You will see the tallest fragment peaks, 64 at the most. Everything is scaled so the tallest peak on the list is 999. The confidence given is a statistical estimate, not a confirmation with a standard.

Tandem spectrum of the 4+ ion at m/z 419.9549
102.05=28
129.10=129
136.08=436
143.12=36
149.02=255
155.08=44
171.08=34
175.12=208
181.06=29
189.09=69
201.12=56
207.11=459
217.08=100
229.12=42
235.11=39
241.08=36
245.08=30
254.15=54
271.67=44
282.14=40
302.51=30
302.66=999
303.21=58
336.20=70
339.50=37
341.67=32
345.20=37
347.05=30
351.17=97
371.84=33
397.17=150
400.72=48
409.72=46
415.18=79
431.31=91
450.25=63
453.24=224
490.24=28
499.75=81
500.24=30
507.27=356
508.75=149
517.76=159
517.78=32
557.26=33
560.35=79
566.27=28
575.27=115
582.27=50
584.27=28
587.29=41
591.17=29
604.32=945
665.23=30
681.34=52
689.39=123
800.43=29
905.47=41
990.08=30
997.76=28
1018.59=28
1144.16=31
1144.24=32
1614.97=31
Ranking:
- EGLDLDESEEEKKR (0.99)
Modified residues: none
Mass error: +0.3 ppm
Share of listed intensity explained: 27%
Cleavages seen: 10 of 13
Protein: Histidine kinase/HSP90-like ATPase domain-containing protein (CHLRE_09g386750v5, A8J1U1)
Residues: 520-533
Species: Chlamydomonas reinhardtii
Measured neutral mass: 1675.790 Da
Stretches of unproven order: E1-D4
Interpreted peaks:
a1 102.05
y1 175.12
y4-H2O++ 271.67
b3-H2O 282.14
y2 303.21
y5-H2O++ 336.20
y5++ 345.20
b4-H2O 397.17
y6-H2O++ 400.72
y6++ 409.72
b4 415.18
y3 431.31
y7++ 453.24
y8-H2O++ 508.75
y8++ 517.76
y4 560.35
y9-H2O++ 566.27
y9++ 575.27
y5 689.39
y6-H2O 800.43
y7 905.47

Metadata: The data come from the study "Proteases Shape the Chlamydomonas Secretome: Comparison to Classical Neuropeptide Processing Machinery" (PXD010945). The sample analysed here came from Chlamydomonas reinhardtii. Recorded for this sample: material: soluble secretome of mating gametes; extract: SDS-PAGE gel slice, tryptic digest. The proteins were cleaved with trypsin. Instrument | Orbitrap Fusion.